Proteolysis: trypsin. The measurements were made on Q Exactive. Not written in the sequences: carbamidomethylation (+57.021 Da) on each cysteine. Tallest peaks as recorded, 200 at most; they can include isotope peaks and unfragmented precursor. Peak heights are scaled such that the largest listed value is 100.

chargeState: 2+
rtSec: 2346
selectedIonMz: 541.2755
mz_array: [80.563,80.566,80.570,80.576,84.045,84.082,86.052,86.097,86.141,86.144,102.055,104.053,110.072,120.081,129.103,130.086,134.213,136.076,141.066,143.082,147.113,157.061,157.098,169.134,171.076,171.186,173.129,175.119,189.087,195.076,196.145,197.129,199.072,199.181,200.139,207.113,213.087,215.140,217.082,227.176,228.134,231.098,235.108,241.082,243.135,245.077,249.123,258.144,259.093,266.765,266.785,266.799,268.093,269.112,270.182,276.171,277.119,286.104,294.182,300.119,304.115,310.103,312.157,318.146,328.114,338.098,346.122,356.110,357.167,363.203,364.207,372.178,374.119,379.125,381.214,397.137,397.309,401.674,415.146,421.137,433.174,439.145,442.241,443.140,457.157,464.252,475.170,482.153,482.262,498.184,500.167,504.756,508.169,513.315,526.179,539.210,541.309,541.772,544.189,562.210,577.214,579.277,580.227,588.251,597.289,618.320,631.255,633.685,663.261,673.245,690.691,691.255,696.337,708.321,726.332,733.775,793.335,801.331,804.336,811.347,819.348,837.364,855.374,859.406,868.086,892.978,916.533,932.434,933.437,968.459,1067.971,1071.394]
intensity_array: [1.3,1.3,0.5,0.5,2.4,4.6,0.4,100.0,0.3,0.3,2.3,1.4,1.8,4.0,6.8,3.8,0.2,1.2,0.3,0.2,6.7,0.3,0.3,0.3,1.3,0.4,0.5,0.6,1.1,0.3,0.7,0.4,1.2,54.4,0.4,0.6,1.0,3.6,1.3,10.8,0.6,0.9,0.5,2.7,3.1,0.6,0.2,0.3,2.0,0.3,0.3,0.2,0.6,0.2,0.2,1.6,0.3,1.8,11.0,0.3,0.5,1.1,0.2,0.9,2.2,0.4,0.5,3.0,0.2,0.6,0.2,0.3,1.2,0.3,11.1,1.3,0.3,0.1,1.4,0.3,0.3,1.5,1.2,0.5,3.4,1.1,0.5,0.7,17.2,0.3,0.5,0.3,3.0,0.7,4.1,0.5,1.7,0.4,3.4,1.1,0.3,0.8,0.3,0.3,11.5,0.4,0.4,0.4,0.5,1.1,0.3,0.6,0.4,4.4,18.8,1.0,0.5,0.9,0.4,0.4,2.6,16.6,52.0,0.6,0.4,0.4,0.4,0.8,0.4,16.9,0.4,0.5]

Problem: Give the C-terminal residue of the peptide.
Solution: K, that is, lysine.

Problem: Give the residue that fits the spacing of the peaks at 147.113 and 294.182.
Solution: The gap is 147.069, which matches phenylalanine (F), residue mass 147.068.

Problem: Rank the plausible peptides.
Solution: LLEEDTSFK 0.99

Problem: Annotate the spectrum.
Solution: 84.05 immonium E-H2O; 84.08 immonium K-NH3; 86.10 immonium L/I; 102.06 immonium E; 120.08 immonium F; 129.10 y1-H2O; 130.09 y1-NH3; 147.11 y1; 171.08 int(TS-H2O); 189.09 int(TS); 199.07 int(DT-H2O); 199.18 a2; 207.11 int(SF-CO); 215.14 int(LE-CO); 217.08 int(DT); 227.18 b2; 231.10 int(EE-CO); 235.11 int(SF); 241.08 int(EE-H2O); 243.14 int(LE); 245.08 int(ED); 259.09 int(EE); 276.17 y2-H2O; 286.10 int(DTS-H2O); 294.18 y2; 304.12 int(DTS); 328.11 int(EDT-H2O); 346.12 int(EDT); 356.11 int(EED-H2O); 363.20 y3-H2O; 364.21 y3-H2O iso1; 372.18 int(LEE); 374.12 int(EED); 381.21 y3; 464.25 y4-H2O; 475.17 int(EEDT); 482.26 y4; 579.28 y5-H2O; 597.29 y5; 708.32 y6-H2O; 726.33 y6; 837.36 y7-H2O; 855.37 y7; 968.46 y8

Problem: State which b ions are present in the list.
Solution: b2.

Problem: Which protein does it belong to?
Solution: Uronate isomerase (uxaC, A0A0B7H3E9, Treponema phagedenis), residues 167 to 175.